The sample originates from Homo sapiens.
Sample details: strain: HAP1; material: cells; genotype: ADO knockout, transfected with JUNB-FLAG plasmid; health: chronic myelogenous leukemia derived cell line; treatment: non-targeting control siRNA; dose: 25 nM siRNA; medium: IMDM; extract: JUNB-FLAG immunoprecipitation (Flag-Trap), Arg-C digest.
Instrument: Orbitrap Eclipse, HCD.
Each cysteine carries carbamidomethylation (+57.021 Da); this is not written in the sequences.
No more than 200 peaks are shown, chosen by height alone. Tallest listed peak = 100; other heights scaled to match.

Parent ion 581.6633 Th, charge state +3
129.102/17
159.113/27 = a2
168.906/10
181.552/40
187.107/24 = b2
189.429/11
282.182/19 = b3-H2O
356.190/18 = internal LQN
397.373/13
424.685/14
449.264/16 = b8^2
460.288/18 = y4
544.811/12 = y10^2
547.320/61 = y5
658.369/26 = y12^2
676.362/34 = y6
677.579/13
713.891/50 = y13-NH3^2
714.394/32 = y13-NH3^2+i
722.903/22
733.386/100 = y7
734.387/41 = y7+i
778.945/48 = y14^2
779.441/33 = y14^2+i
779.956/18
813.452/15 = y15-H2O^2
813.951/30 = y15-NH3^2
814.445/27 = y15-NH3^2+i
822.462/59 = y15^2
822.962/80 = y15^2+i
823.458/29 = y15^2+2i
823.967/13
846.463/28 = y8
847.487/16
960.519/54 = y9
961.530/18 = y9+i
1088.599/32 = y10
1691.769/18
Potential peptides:
1) VSLQNLKNLGESATLR (confident, 99%)
Modifications: none
Calculated monoisotopic mass: 1741.9686 Da
Precursor mass error: -0.3 ppm
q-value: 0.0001
From protein: Zinc finger HIT domain-containing protein 3 (ZNHIT3, Q15649)
Residues: 87-102
Order not fixed by the main ion series: L3-Q4, N5-L6, A13-R16